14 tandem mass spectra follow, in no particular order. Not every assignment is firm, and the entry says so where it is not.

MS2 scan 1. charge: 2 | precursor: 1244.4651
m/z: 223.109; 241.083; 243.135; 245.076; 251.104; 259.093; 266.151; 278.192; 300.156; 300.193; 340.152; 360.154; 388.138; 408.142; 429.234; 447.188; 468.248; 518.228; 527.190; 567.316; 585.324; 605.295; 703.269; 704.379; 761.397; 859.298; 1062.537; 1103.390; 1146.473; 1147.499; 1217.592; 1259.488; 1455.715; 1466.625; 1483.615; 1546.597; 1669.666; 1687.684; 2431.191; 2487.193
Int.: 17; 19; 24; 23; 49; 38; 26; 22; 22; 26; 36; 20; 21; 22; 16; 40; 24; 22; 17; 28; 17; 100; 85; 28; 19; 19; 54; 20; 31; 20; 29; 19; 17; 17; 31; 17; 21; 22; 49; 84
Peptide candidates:
1) SVIEGVDEDSDIS(+79.97)DDEPS(+79.97)VYSA	0.80
2) SVIEGVDEDS(+79.97)DISDDEPS(+79.97)VYSA	0.05
Assignments under the best match: y3 +YSA at 340.152, y6 +PS(+79.97)V at 703.269, b3 +SVI at 300.193, b4 +E at 429.234, b6 +GV at 585.324, b11 at 1146.473, y6-H3PO4 at 605.295, b5-H2O at 468.248, b6-H2O at 567.316, b16-H3PO4 at 1687.684, internal IEG at 300.156, internal PS(+79.97)VY at 527.190

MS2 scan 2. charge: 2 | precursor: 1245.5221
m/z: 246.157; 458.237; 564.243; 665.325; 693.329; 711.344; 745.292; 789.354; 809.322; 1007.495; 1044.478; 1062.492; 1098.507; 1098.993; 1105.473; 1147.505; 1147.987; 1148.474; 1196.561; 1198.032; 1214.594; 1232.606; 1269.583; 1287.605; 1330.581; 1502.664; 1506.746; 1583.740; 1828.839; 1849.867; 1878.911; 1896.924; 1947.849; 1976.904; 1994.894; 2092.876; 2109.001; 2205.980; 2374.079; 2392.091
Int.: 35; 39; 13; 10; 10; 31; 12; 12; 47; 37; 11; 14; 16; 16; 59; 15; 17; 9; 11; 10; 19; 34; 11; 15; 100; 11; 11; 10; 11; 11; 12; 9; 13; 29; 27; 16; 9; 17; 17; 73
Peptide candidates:
1) GGAPDPS(+79.97)PGATATPGAPAQPSS(+79.97)PDAR	0.80
2) GGAPDPS(+79.97)PGATATPGAPAQPS(+79.97)SPDAR	0.10
Assignments under the best match: y2 +AR at 246.157, y4 +PD at 458.237, y7 +PSS(+79.97) at 809.322, y10 +PAQ at 1105.473, y13 +PGA at 1330.581, y15 +AT at 1502.664, y19 at 1828.839, y21 +PS(+79.97) at 2092.876, y7-H3PO4 at 711.344, y10-H3PO4 at 1007.495, y13-H3PO4 at 1232.606, y21-H3PO4 at 1994.894, b7-H3PO4 at 564.243, b10-H3PO4 at 789.354, b13-H3PO4 at 1062.492, b16-H3PO4 at 1287.605, b19-H3PO4 at 1583.740

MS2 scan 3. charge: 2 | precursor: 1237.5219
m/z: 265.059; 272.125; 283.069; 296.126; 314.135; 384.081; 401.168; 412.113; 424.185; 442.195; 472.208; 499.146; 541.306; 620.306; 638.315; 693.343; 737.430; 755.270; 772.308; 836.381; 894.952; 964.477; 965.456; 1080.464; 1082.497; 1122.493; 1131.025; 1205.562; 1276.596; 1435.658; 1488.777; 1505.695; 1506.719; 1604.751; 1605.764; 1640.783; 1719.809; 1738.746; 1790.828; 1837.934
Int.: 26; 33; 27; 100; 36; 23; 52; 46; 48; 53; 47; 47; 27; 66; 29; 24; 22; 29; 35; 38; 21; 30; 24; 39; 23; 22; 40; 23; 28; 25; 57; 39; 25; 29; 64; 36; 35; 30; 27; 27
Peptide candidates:
1) VGDST(+79.97)PVSEKPVSAAVDANASES(+79.97)P	0.60
2) VGDS(+79.97)TPVSEKPVSAAVDANASES(+79.97)P	0.40
Assignments under the best match: y2 +S(+79.97)P at 283.069, y3 +E at 412.113, y4 +S at 499.146, y7 +ANA at 755.270, y17 at 1738.746, b3 +VGD at 272.125, b10 at 1080.464, b12 +PV at 1276.596, b15 +SAA at 1505.695, b16 +V at 1604.751, b17 +D at 1719.809, b18 +A at 1790.828, y2-H2O at 265.059, y3-H3PO4 at 314.135, y4-H3PO4 at 401.168, y5-H3PO4 at 472.208, y8-H3PO4 at 772.308, y17-H3PO4 at 1640.783, b5-H3PO4 at 442.195, b7-H3PO4 at 638.315, internal DST(+79.97) at 384.081

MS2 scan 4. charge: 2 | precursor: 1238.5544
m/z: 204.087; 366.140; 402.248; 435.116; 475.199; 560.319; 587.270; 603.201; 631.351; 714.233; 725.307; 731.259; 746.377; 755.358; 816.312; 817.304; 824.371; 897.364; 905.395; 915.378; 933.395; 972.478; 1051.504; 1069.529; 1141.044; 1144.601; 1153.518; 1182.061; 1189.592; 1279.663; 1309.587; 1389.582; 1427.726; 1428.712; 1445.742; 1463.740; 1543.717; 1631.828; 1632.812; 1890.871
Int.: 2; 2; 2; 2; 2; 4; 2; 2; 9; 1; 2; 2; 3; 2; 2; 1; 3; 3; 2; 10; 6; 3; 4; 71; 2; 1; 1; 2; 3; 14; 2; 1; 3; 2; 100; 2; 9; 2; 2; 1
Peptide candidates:
1) ALQNC(+57.02)C(+57.02)SVPS(+79.97)PLPPEDAGTGGLR	0.90
Modifications: carbamidomethylation on C5, carbamidomethylation on C6 and phosphorylation on S10
Chemical formula: C99H163N30O38PS2
Assignments: y4 at 402.248, y6 +GT at 560.319, y7 +A at 631.351, y8 +D at 746.377, y10 +PE at 972.478, y11 +P at 1069.529, y13 +PL at 1279.663, y15 +PS(+79.97) at 1543.717, b5 at 587.270, b8 +C(+57.02)SV at 933.395, y11-H2O at 1051.504, y15-H3PO4 at 1445.742, y17-H3PO4 at 1631.828, b7-H2O at 816.312, b7-NH3 at 817.304, b8-H2O at 915.378, b12-H3PO4 at 1309.587, b12-H2O at 1389.582, a8 at 905.395, internal NC(+57.02)C(+57.02) at 435.116, internal PS(+79.97)PL at 475.199

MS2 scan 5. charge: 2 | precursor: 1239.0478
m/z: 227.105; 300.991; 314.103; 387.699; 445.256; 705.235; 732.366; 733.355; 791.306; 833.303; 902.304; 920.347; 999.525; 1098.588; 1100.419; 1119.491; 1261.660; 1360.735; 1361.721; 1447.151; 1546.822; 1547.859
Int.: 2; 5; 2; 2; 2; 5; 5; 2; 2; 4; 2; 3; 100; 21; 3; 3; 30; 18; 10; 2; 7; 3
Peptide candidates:
1) DFS(+79.97)DEEQSVVYVPGISAEGNVR	0.90
Modifications: phosphorylation on S3
Chemical formula: C103H158N27O42P
Assignments: y4 at 445.256, y7 +SAE at 732.366, y10 +PGI at 999.525, y11 +V at 1098.588, y12 +Y at 1261.660, y13 +V at 1360.735, y15 +SV at 1546.822, b6-H3PO4 at 705.235, b7-H3PO4 at 833.303

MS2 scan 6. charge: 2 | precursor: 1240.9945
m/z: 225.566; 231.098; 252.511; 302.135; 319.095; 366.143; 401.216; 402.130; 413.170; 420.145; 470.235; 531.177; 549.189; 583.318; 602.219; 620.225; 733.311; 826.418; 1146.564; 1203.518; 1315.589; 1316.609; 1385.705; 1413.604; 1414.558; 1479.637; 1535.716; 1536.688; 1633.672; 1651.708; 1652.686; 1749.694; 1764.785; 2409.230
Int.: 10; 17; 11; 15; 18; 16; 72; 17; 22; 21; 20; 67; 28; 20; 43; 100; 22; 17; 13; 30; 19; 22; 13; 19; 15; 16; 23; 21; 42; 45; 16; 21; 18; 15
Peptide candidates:
1) (+42.01)-M(+15.99)ETEAIDGYITC(+57.02)DNELS(+79.97)PER	0.99
Modifications: acetylation on the N-terminus, oxidation on M1, carbamidomethylation on C12 and phosphorylation on S17
Chemical formula: C98H154N25O44PS2
Assignments: y3 +PER at 401.216, y13 at 1633.672, b2 +(+42.01)-M(+15.99)E at 319.095, b3 +T at 420.145, b4 +E at 549.189, b5 +A at 620.225, b6 +I at 733.311, y4-H3PO4 at 470.235, y5-H3PO4 at 583.318, y11-H3PO4 at 1315.589, b3-H2O at 402.130, b4-H2O at 531.177, b5-H2O at 602.219, internal ET at 231.098, internal TEA at 302.135

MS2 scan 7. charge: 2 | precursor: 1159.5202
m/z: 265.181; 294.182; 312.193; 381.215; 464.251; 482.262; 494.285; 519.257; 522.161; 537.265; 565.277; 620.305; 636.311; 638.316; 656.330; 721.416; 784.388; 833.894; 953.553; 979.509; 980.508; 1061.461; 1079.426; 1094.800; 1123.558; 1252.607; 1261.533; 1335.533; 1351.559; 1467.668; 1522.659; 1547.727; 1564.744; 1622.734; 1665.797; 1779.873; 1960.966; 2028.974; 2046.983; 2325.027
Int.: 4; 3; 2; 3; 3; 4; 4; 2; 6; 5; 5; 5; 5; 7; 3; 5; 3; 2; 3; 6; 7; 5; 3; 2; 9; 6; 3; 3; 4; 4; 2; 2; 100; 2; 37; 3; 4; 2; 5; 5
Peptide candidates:
1) SSS(+79.97)PTLTPSQEGSPVFAGFEGR	0.45
2) S(+79.97)SSPTLTPSQEGSPVFAGFEGR	0.30
3) SS(+79.97)SPTLTPSQEGSPVFAGFEGR	0.10
Assignments under the best match: y5 at 565.277, y6 +A at 636.311, y9 +PVF at 979.509, y11 +GS at 1123.558, y12 +E at 1252.607, y14 +SQ at 1467.668, y15 +P at 1564.744, y16 +T at 1665.797, y15-NH3 at 1547.727, b5-H2O at 522.161, b7-H3PO4 at 656.330, internal PTL-H2O at 294.182, internal PTL at 312.193

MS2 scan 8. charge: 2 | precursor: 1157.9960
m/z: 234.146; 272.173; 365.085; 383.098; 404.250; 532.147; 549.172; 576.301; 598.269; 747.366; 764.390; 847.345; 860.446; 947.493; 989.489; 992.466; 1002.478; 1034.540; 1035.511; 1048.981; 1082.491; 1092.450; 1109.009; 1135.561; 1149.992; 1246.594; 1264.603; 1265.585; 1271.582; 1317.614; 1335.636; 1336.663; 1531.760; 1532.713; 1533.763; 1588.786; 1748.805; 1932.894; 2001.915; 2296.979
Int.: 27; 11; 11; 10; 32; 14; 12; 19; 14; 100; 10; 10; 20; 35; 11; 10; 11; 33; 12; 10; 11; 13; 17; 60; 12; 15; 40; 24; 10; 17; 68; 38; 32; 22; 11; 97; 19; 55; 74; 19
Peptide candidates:
1) QSS(+79.97)PSC(+57.02)GPVAETSSIGNGDGISK	0.80
2) QS(+79.97)SPSC(+57.02)GPVAETSSIGNGDGISK	0.20
Assignments under the best match: y2 +SK at 234.146, y4 +GI at 404.250, y6 +GD at 576.301, y8 +GN at 747.366, y9 +I at 860.446, y10 +S at 947.493, y12 +TS at 1135.561, y13 +E at 1264.603, y14 +A at 1335.636, y16 +PV at 1531.760, y17 +G at 1588.786, y18 +C(+57.02) at 1748.805, y20 +PS at 1932.894, b3 +QSS(+79.97) at 383.098, y13-H2O at 1246.594, y14-H2O at 1317.614, y21-H3PO4 at 2001.915, b3-H2O at 365.085, b5-H2O at 549.172, prec-H3PO4++ at 1109.009, internal PSC(+57.02)GPV at 598.269

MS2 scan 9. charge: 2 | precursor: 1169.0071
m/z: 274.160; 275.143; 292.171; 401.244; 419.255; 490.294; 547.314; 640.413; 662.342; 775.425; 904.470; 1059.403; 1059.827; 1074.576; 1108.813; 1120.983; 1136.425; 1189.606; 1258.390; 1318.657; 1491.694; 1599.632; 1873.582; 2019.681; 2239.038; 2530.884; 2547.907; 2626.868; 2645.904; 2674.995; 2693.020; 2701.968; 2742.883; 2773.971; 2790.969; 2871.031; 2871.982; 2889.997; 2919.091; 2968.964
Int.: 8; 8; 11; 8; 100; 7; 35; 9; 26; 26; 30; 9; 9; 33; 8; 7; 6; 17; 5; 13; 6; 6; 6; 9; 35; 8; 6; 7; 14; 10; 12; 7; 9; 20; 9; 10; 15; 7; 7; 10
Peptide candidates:
1) SPSDEGPGSMGDDGQLS(+79.97)PGVLVR	0.35
2) S(+79.97)PSDEGPGSMGDDGQLSPGVLVR	0.25
Assignments under the best match: y6 at 640.413, b17-H3PO4 at 1599.632

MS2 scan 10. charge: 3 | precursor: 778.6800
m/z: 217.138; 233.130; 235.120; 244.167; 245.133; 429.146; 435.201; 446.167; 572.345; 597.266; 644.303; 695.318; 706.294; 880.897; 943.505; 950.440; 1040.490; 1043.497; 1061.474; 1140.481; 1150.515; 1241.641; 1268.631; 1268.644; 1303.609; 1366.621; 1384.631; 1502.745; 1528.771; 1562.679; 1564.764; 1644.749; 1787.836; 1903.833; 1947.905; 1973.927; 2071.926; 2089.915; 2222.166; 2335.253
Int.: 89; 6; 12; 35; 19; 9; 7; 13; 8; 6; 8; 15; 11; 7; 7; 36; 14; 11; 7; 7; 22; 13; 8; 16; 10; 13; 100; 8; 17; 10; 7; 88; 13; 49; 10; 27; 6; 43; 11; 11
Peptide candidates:
1) MLWGSDPYPHAEPQQATT(+79.97)PK	0.70
2) MLWGSDPYPHAEPQQAT(+79.97)TPK	0.20
Assignments under the best match: y2 +PK at 244.167, y5 +ATT(+79.97) at 597.266, y8 +PQQ at 950.440, y10 +AE at 1150.515, y12 +PH at 1384.631, y14 +PY at 1644.749, y17 +GSD at 1903.833, y18 +W at 2089.915, b2 +ML at 245.133, y9-H2O at 1061.474, y12-H2O at 1366.621, a2 at 217.138, internal PH at 235.120, internal PHAE at 435.201, internal WGSD at 446.167, internal PYPHAE at 695.318

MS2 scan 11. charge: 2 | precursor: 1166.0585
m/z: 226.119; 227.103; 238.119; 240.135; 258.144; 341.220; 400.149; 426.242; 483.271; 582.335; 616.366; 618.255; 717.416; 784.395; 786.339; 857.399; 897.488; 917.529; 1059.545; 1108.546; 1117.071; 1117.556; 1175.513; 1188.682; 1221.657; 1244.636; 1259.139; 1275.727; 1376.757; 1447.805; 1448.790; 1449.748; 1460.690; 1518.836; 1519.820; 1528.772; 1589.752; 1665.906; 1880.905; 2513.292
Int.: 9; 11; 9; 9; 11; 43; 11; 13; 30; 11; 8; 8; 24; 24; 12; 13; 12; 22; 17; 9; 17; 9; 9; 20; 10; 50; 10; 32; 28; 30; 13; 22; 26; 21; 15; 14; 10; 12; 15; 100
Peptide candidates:
1) APS(+79.97)AGSDFAATSGTLTVTNLLEK	0.50
2) APSAGS(+79.97)DFAATSGTLTVTNLLEK	0.40
Assignments under the best match: y5 at 616.366, y6 +T at 717.416, y8 +TV at 917.529, y11 +GTL at 1188.682, y12 +S at 1275.727, y13 +T at 1376.757, y14 +A at 1447.805, y15 +A at 1518.836, y16 +F at 1665.906, y2-H2O at 258.144, b3-H3PO4 at 238.119, b9-H3PO4 at 786.339, prec-H3PO4++ at 1117.071, internal NLL at 341.220

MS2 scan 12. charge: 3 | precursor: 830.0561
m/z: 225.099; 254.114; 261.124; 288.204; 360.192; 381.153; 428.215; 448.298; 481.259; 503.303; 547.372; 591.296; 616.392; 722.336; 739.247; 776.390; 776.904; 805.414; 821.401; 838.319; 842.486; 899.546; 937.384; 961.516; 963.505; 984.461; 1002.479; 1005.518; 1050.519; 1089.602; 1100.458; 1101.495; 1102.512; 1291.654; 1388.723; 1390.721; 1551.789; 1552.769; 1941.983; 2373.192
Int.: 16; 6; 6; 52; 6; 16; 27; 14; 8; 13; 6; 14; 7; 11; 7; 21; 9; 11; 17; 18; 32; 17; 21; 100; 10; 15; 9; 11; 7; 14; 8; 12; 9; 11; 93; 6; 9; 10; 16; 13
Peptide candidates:
1) HSSS(+79.97)PYVVYPSDKPFLNSDLR	0.80
2) HSS(+79.97)SPYVVYPSDKPFLNSDLR	0.20
Assignments under the best match: y2 +LR at 288.204, y8 at 961.516, y8++ at 481.259, y9 +K at 1089.602, y11 +SD at 1291.654, y12 +P at 1388.723, y13 +Y at 1551.789, y13++ at 776.390, y17++ at 1005.518, b2 +HS at 225.099, b6 at 739.247, b7 +V at 838.319, b8 +V at 937.384, b9 +Y at 1100.458, b4-H3PO4 at 381.153, b9-H3PO4 at 1002.479, internal PY at 261.124, internal PYV at 360.192, internal PSDK at 428.215

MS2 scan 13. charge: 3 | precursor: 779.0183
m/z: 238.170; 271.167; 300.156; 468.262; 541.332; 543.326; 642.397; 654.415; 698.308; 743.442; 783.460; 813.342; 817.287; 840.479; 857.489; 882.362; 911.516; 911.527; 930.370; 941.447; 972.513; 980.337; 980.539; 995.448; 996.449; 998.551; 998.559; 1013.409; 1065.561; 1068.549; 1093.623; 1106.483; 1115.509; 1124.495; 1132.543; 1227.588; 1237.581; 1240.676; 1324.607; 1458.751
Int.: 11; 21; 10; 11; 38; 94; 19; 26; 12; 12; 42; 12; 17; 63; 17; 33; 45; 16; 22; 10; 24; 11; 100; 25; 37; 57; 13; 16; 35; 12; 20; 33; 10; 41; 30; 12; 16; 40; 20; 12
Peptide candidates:
1) TRSY(+79.97)DNLTTAC(+57.02)DNTVPLASR	0.50
2) TRS(+79.97)YDNLTTAC(+57.02)DNTVPLASR	0.30
3) T(+79.97)RSYDNLTTAC(+57.02)DNTVPLASR	0.10
Assignments under the best match: y5 at 543.326, y6 +V at 642.397, y7 +T at 743.442, y8 +N at 857.489, y9 +D at 972.513, y10 +C(+57.02) at 1132.543, b6 at 817.287, b7 +L at 930.370, y10-NH3 at 1115.509, b8-H2O at 1013.409

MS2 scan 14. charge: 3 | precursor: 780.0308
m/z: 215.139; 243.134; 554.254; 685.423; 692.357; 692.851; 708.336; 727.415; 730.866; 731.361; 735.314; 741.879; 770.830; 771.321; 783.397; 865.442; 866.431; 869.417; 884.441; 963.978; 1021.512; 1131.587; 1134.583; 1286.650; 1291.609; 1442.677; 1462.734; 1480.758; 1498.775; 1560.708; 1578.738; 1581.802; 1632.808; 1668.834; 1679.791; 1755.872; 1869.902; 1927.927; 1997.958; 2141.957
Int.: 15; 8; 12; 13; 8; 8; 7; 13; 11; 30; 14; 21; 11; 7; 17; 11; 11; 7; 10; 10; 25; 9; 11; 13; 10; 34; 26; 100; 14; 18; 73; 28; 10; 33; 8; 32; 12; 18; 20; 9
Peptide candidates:
1) ELAGNSSTPPPVS(+79.97)PGRGNPMHR	0.90
Modifications: phosphorylation on S13
Chemical formula: C94H153N32O34PS
Assignments: y9 at 1021.512, y14 at 1578.738, y15 +T at 1679.791, b2 +EL at 243.134, y12-H3PO4 at 1286.650, y13-H3PO4++ at 692.357, y14-H3PO4 at 1480.758, y14-H2O at 1560.708, y15-H3PO4 at 1581.802, y16-H3PO4 at 1668.834, y17-H3PO4 at 1755.872, y18-H3PO4 at 1869.902, y19-H3PO4++ at 963.978, y20-H3PO4 at 1997.958, b6-H2O at 554.254, a2 at 215.139

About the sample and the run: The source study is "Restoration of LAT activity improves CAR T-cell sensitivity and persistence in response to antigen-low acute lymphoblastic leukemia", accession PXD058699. The sample derives from Homo sapiens. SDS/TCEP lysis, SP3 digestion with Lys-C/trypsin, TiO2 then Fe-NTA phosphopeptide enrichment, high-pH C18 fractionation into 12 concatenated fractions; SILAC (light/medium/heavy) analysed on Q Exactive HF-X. Digestion of the proteins employed trypsin. The instrument was Q Exactive HF-X. These are deconvoluted peaks, so an ion of higher charge, the precursor included, can appear at its 1+ m/z.